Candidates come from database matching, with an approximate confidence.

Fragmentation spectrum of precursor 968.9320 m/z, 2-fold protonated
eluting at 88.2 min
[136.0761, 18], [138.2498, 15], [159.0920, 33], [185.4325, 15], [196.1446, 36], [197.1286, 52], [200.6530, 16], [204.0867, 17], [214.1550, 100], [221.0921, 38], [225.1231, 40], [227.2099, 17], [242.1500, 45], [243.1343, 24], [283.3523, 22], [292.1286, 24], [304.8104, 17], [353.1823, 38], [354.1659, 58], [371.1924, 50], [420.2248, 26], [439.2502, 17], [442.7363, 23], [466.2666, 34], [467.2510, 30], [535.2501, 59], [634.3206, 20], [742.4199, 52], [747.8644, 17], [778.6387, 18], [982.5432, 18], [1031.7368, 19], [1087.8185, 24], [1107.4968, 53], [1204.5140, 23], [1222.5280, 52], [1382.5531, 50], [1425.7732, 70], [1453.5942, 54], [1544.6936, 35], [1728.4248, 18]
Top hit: QIELAC(cam)DTQEDVDSWK
P(correct): 99%
PTMs: carbamidomethylation on C6; Molecular formula: C81H125N21O32S; Precursor mass error: -1.3 ppm; Matched intensity: 57%; Backbone bonds with an ion: 9 of 15; From protein: Dynamin-2 (LOC127354314, A0A8C4I7Q2); Protein positions: 598-613; Organism: Dicentrarchus labrax; Residues the ladder does not order: Q1-I2, T8-D11, S14-K16
Peak assignments: 159.0920 -> Imm-W, 214.1550 -> a2, 225.1231 -> b2-NH3, 242.1500 -> b2, 243.1343 -> int IE, 353.1823 -> b3-H2O, 354.1659 -> b3-NH3, 371.1924 -> b3, 420.2248 -> y3, 466.2666 -> b4-H2O, 467.2510 -> b4-NH3, 535.2501 -> y4, 634.3206 -> y5, 1107.4968 -> y9, 1204.5140 -> y10-H2O, 1222.5280 -> y10, 1382.5531 -> y11, 1453.5942 -> y12

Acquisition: Source organism: Dicentrarchus labrax. Conditions of this sample: material: liver; time: 85 days of feeding. Digestion protease: trypsin. Recorded on Q Exactive.